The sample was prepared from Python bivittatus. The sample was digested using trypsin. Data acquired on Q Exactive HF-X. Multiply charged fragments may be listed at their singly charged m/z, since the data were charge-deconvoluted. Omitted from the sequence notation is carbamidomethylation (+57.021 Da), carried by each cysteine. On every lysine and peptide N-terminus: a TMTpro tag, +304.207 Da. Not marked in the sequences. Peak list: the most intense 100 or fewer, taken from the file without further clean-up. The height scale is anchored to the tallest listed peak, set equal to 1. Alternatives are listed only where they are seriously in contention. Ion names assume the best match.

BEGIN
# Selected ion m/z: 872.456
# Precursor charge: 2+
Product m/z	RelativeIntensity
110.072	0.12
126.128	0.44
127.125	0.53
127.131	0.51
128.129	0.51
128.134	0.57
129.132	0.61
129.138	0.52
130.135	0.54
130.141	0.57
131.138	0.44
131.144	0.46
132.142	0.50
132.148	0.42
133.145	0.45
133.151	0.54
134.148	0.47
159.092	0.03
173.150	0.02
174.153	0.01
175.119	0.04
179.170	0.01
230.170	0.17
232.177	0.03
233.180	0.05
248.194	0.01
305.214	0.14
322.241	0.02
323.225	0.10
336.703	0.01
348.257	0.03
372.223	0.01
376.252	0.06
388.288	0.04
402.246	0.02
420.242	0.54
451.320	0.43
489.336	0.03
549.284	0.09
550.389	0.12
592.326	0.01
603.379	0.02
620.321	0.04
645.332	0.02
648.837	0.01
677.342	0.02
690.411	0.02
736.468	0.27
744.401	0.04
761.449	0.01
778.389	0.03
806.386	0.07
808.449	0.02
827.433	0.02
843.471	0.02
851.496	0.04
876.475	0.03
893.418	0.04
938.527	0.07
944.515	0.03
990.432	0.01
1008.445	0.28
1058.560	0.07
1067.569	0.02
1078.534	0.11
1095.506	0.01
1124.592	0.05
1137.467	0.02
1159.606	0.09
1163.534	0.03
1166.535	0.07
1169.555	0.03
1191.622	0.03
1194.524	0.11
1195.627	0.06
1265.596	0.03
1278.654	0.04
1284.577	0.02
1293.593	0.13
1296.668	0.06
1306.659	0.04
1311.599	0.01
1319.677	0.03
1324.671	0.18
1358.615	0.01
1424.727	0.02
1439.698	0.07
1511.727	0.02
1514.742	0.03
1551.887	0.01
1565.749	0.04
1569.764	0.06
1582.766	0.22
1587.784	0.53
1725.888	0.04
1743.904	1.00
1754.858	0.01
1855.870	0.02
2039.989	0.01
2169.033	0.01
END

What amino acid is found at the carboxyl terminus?
K = lysine.

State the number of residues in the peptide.
10 residues long.

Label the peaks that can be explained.
451.32 -> y1 +K | 550.39 -> y2 +V | 736.47 -> y3 +W | 851.50 -> y4 +D | 938.53 -> y5 +S | 1067.57 -> y6 +E | 1124.59 -> y7 +G | 1195.63 -> y8 +A | 1324.67 -> y9 +E | 420.24 -> b1 +N(+0.98) | 549.28 -> b2 +E | 620.32 -> b3 +A | 677.34 -> b4 +G | 806.39 -> b5 +E | 893.42 -> b6 +S | 1008.45 -> b7 +D | 1194.52 -> b8 +W | 1293.59 -> b9 +V | 1306.66 -> y9-H2O | 990.43 -> b7-H2O | 592.33 -> a3 | 778.39 -> a5 | 1166.54 -> a8 | 1265.60 -> a9 | 1743.90 -> p | 159.09 -> W immonium | 305.21 -> whole tag | 126.13 -> reporter | 127.13 -> reporter | 127.13 -> reporter | 128.13 -> reporter | 128.13 -> reporter | 129.13 -> reporter | 129.14 -> reporter | 130.14 -> reporter | 130.14 -> reporter | 131.14 -> reporter | 131.14 -> reporter | 132.14 -> reporter | 132.15 -> reporter | 133.15 -> reporter | 133.15 -> reporter | 134.15 -> reporter

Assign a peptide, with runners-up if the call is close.
N(+0.98)EAGESDWVK - very high, 99%

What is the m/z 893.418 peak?
m/z 893.418 is labelled b6, which refers to the first 6 residues (NEAGES), charge 1+.